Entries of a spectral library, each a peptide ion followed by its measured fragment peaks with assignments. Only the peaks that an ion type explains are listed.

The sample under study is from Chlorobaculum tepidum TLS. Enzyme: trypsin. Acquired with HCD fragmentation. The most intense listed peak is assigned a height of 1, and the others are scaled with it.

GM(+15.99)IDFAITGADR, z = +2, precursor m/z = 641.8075
185.128: 0.04 "int(AI)"
205.064: 0.72 "b2+"
229.118: 0.05 "int(ID)"
254.149: 0.05 "b3-CH4SO+"
318.147: 0.06 "b3+"
334.139: 0.07 "int(DFA)"
369.177: 0.07 "b4-CH4SO+"
418.206: 0.10 "y4+"
433.175: 0.08 "b4+"
502.228: 0.05 "y5-NH3+"
519.252: 0.44 "y5+"
587.283: 0.11 "b6-CH4SO+"
609.810: 0.09 "precursor-CH4SO++"
632.335: 0.48 "y6+"
703.373: 0.60 "y7+"
850.441: 0.61 "y8+"
947.458: 0.07 "y9-H2O+"
965.467: 1.00 "y9+"
1078.552: 0.50 "y10+"
Confidence: very high, 99%

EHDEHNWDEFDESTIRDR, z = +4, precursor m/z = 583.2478
249.098: 0.44 "b2-H2O+"
267.109: 0.23 "b2+"
273.134: 0.31 "int(NW-CO)"
301.129: 0.33 "int(NW)"
364.125: 0.27 "b3-H2O+"
372.638: 0.38 "b6-H2O++"
374.209: 0.21 "y6++"
382.136: 0.15 "b3+"
438.730: 0.63 "y7++"
493.168: 0.17 "b4-H2O+"
496.244: 0.24 "y8++"
569.778: 0.53 "y9++"
578.995: 0.16 "precursor-NH3++++"
625.294: 0.25 "y10-H2O++"
630.227: 0.14 "b5-H2O+"
634.299: 0.61 "y10++"
683.295: 0.14 "y11-NH3++"
691.812: 1.00 "y11++"
744.268: 0.19 "b6-H2O+"
784.851: 0.39 "y12++"
841.875: 0.14 "y13++"
Confidence: very high, 99%

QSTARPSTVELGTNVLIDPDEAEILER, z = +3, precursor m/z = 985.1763
216.098: 0.05 "b2+"
342.128: 0.03 "int(PDE)"
417.245: 0.04 "y3+"
520.262: 0.06 "b10-H2O++"
529.267: 0.07 "b10++"
530.330: 0.07 "y4+"
542.209: 0.04 "int(PDEAE)"
544.284: 0.04 "b5+"
576.805: 0.05 "b11-H2O++"
585.810: 0.04 "b11++"
614.319: 0.06 "b12++"
655.838: 0.06 "b13-H2O++"
712.861: 0.06 "b14-H2O++"
730.409: 0.11 "y6+"
762.890: 0.05 "b15-NH3++"
771.400: 0.05 "b15++"
859.451: 0.19 "y7+"
900.489: 0.04 "a9+"
911.463: 0.05 "b9-NH3+"
928.485: 0.10 "b9+"
974.479: 0.06 "y8+"
1040.500: 0.08 "b10-NH3+"
1057.526: 0.26 "b10+"
1071.531: 1.00 "y9+"
1170.609: 0.10 "b11+"
1186.557: 0.35 "y10+"
1227.635: 0.08 "b12+"
1299.642: 0.24 "y11+"
1412.726: 0.17 "y12+"
1511.796: 0.03 "y13+"
1882.987: 0.04 "b18+"
Confidence: very high, 99%